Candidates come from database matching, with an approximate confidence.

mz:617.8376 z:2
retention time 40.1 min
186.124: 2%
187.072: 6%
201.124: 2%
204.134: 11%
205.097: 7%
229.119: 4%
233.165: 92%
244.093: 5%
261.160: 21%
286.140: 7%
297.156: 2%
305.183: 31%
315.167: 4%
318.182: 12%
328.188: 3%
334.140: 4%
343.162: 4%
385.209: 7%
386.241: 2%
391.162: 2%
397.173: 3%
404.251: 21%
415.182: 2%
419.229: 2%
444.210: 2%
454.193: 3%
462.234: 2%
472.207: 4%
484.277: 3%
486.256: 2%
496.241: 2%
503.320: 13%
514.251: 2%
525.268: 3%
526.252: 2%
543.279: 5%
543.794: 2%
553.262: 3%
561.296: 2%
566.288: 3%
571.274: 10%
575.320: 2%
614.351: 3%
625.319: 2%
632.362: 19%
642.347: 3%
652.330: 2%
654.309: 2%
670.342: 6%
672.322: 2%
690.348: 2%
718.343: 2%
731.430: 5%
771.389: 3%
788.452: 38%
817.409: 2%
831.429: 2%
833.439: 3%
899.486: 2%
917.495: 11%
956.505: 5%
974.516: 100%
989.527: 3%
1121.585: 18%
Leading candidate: LFGEGVEVVTGK (99%)
Modifications: none; Chemical formula: C56H91N13O18; Calculated mass: 1233.6605 Da; Mass error: +0.1 ppm; Matched intensity: 83%; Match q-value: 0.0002; Neutral mass: 1233.661 Da
Ion assignments:
m/z 204.134: y2+
m/z 305.183: y3+
m/z 404.251: y4+
m/z 503.320: y5+
m/z 632.362: y6+
m/z 731.430: y7+
m/z 788.452: y8+
m/z 917.495: y9+
m/z 974.516: y10+
m/z 1121.585: y11+
m/z 561.296: y11++
m/z 261.160: b2+
m/z 318.182: b3+
m/z 831.429: b8+
m/z 186.124: y2-H2O+
m/z 386.241: y4-H2O+
m/z 614.351: y6-H2O+
m/z 899.486: y9-H2O+
m/z 956.505: y10-H2O+
m/z 233.165: a2+
m/z 187.072: internal GE
m/z 201.124: internal VT
m/z 205.097: internal FG
m/z 229.119: internal VE
m/z 244.093: internal GEG
m/z 286.140: internal EGV
m/z 328.188: internal VEV
m/z 334.140: internal FGE
m/z 343.162: internal GEGV
m/z 385.209: internal GVEV
m/z 391.162: internal FGEG
m/z 415.182: internal EGVE

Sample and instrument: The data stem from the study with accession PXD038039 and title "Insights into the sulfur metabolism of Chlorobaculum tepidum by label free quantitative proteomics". Sample from Chlorobaculum tepidum TLS. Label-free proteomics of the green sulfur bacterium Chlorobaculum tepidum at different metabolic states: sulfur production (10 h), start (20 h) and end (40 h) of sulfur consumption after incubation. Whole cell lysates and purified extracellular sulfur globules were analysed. Experimental condition: material: extracellular sulfur globules; time: 40 hours post incubation. Proteins were cut into peptides with trypsin. Fragment ions were generated by HCD.